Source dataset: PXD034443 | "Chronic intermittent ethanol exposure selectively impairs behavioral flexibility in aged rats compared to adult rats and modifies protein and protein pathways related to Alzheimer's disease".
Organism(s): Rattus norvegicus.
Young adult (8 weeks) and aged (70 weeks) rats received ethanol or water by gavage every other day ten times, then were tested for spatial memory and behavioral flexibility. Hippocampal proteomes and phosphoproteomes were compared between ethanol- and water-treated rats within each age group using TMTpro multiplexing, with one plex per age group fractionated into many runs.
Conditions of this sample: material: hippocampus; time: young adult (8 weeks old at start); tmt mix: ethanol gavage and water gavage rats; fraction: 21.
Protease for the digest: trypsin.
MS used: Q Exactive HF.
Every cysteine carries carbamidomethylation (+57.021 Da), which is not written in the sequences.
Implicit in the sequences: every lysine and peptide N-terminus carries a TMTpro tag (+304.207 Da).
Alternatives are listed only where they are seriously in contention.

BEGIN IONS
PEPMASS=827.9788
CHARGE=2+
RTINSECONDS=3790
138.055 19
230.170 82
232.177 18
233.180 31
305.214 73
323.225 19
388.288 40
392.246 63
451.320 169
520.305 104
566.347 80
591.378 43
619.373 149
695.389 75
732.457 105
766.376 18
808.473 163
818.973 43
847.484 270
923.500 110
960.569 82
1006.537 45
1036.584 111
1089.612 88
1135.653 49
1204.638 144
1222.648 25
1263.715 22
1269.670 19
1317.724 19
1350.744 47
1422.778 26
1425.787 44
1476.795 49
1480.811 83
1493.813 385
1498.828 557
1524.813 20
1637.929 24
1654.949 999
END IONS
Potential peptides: {"SQVLDLEDK": "confident"}
Formula: C60[13C]14H125N13[15N]4O24 | Precursor mass error: -0.2 ppm | Intensity explained: 65% | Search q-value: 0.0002
Assigned peaks: {"y1": 451.320, "y2": 566.347, "y3": 695.389, "y4": 808.473, "y5": 923.500, "y6": 1036.584, "y7": 1135.653, "y8": 1263.715, "b1": 392.246, "b2": 520.305, "b3": 619.373, "b4": 732.457, "b5": 847.484, "b6": 960.569, "b7": 1089.612, "b8": 1204.638, "a3": 591.378, "parent-H2O 2+": 818.973, "parent": 1654.949, "tag ion": 305.214}